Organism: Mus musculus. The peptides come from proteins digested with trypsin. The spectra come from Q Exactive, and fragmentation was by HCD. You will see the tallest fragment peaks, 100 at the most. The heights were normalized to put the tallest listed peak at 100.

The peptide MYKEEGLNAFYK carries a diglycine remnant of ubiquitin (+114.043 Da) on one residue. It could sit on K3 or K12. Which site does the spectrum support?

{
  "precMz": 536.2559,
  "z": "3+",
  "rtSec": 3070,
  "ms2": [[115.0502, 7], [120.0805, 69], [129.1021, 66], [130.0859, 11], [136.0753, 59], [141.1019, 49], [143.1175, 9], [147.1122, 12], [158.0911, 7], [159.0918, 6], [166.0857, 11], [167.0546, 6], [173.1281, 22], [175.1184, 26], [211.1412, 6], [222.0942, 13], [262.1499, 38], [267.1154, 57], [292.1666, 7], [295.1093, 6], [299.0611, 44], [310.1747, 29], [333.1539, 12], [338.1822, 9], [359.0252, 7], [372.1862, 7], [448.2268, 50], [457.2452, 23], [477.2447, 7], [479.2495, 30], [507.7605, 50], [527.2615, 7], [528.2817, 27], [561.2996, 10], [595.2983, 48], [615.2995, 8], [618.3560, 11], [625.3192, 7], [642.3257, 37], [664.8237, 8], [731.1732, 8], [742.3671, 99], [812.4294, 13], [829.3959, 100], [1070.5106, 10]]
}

The assignment to K3 agrees with y2 at 310.1747, y3 at 457.2452 and y4 at 528.2817, while the assignment to K12 does not. The modification lies on K3, hence MYK[GG]EEGLNAFYK.

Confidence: 99%
What each peak is:
120.0805: F immonium
129.1021: y1-H2O
130.0859: y1-NH3
136.0753: Y immonium
147.1122: y1
267.1154: a2
292.1666: y2-H2O
295.1093: b2
310.1747: y2
333.1539: internal NAF
457.2452: y3
528.2817: y4
642.3257: y5
812.4294: y7
1070.5106: y9